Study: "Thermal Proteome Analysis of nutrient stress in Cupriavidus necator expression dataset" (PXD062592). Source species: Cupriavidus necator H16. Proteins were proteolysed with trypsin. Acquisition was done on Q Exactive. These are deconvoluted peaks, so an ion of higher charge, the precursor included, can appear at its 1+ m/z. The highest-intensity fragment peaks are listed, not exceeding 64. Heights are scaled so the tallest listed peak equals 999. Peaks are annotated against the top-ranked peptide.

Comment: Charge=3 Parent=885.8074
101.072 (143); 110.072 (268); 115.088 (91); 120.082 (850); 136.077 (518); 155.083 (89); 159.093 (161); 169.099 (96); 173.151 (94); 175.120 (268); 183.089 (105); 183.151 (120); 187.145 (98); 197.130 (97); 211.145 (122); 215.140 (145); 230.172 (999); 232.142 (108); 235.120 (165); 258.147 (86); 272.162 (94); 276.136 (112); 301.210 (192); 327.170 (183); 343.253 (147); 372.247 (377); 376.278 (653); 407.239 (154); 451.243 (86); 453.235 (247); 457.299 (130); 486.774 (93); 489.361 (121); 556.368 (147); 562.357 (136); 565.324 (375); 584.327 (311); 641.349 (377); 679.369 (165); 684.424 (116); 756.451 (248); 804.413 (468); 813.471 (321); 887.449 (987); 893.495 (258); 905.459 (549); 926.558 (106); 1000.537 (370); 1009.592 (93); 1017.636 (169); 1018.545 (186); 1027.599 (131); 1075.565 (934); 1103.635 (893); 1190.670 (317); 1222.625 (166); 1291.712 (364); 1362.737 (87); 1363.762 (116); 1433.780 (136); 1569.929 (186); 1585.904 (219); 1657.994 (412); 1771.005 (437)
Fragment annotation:
175.12 y1 +R
232.14 y2 +G
565.32 y5 +PHV
679.37 y6 +N
893.50 y8 +TL
1103.64 y10 +PL
1190.67 y11 +S
1291.71 y12 +T
1433.78 y14 +AA
301.21 b1 +(+229.16)-A
372.25 b2 +A
584.33 b4 +PD
641.35 b5 +G
804.41 b6 +Y
905.46 b7 +T
1018.55 b8 +L
1075.57 b9 +G
1222.63 b10 +F
451.24 y4-NH3
887.45 b7-H2O
1000.54 b8-H2O
169.10 internal AP
183.15 internal PL-CO
187.15 internal TL-CO
197.13 internal TL-H2O
211.15 internal PL
215.14 internal TL
235.12 internal PH
272.16 internal TLG
276.14 internal GFA
110.07 Imm-H
120.08 Imm-F
136.08 Imm-Y
230.17 intact tag
What it could be:
- (+229.16)-AAPDGYTLGFAATSPLTLNPHVGR | firm
Modified residues: a TMT 6/10/11-plex tag on the N-terminus
Molecular formula: C117[13C]4H188N31[15N]O35
Monoisotopic mass: 2654.4019 Da
Matched intensity: 68%
Cleavages seen: 17 of 23
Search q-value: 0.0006